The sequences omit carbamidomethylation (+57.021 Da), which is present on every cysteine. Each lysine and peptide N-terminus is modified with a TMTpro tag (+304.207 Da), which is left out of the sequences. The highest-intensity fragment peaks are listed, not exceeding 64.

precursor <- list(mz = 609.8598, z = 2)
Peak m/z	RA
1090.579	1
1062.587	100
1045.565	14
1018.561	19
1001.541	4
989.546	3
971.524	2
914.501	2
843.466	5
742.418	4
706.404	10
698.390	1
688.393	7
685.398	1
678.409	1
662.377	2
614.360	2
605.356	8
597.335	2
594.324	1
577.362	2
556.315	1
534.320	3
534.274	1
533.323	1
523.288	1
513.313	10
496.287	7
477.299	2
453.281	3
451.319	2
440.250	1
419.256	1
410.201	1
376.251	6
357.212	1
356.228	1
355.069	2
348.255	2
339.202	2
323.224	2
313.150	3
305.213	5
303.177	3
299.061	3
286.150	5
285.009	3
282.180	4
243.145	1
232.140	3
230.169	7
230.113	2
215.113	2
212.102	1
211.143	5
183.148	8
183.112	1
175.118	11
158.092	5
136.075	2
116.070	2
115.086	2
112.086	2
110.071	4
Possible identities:
  ATGATPIAGR (very high)
Calculated mass: 1217.7053 Da; Precursor mass error: -0.2 ppm; Observed mass: 1217.705 Da; Stretches of unproven order: P6-I7
Fragment annotation:
- y1+, 175.118
- b5+, 706.404
- y5+, 513.313
- b4+, 605.356
- b5-H2O+, 688.393
- y5-NH3+, 496.287
- b1+, 376.251
- y3-NH3+, 286.150
- y1-NH3+, 158.092
- cleaved tag, 305.213
- y9+, 843.466
- int. PIA, 282.180
- y8+, 742.418
- b3+, 534.320
- y3+, 303.177
- y2+, 232.140
- a4+, 577.362
- y2-NH3+, 215.113
- int. PIAG, 339.202
- int. TGA, 230.113
- a1+, 348.255
- b2+, 477.299
- y6+, 614.360
- imm R-NH3, 112.086
- y6-NH3+, 597.335
- y7+, 685.398
- int. TGA-H2O, 212.102
- a5+, 678.409

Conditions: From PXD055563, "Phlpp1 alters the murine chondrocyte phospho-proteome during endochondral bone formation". This one is from Mus musculus. The protease here was trypsin. The mass spectrometer was Orbitrap Fusion Lumos.